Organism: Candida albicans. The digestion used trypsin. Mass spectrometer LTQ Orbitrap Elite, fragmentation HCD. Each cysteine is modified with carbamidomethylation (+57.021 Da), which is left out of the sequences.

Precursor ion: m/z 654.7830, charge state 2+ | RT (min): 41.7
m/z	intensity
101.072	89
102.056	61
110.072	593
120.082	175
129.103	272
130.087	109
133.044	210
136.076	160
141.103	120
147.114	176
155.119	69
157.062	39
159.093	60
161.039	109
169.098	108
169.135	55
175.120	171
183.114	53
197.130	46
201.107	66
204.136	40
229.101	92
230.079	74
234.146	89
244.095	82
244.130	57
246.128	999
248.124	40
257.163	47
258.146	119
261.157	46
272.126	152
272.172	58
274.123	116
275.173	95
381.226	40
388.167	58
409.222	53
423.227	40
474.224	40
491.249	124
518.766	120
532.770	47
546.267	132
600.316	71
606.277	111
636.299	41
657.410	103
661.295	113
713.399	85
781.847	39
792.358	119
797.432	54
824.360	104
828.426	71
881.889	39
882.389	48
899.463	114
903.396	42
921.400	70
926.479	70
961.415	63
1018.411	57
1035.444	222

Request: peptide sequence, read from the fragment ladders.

For the precursor at m/z 654.7830 in charge state 2+, the neutral mass is 1307.551 Da.

y series, read from the C-terminus, starting from water plus a proton (19.018):
y1 147.114: +128.096 = K
y2 275.173: +128.059 = Q
y4 491.249: +216.076 = perhaps D + T, or E + S (order unknown)
y5 606.277: +115.028 = D
y6 792.358: +186.081 = W
y7 921.400: +129.042 = E
y8 1035.444: +114.044 = N
Step from the last y ion to MH+: 273.11 = perhaps C(+57.02) + L/I, or S + W (order unknown)

With a proton (1.007) as the starting point, the b ladder from the N-terminus reads:
b2 274.123: +273.116 = perhaps C(+57.02) + L/I, or S + W (order unknown)
b3 388.167: +114.044 = N

These singly charged ions give only part of the sequence: {273.116}NEWD{216.076}QK.

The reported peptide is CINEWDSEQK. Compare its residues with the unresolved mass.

273.116 = C(+57.02)I (calculated 273.115)
216.076 = SE (calculated 216.075)
Calculated mass 1307.545 Da; observed 1307.551 Da.

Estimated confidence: 99%
Peak assignments:
Q immonium	101.072
E immonium	102.056
y1-H2O	129.103
y1-NH3	130.087
a1	133.044
y1	147.114
W immonium	159.093
a2	246.128
y2-H2O	257.163
y2-NH3	258.146
b2	274.123
y2	275.173
b3	388.167
y4-NH3	474.224
y4	491.249
y5	606.277
y6	792.358
y7-H2O	903.396
y7	921.400
y8-NH3	1018.411
y8	1035.444
Probably co-isolated: VPAEGSDITQHYDGEANR, charge 3, m/z 653.64; its peaks: y1 175.120, b2 197.130, y5 546.267, y6 661.295, y7 824.360, y8 961.415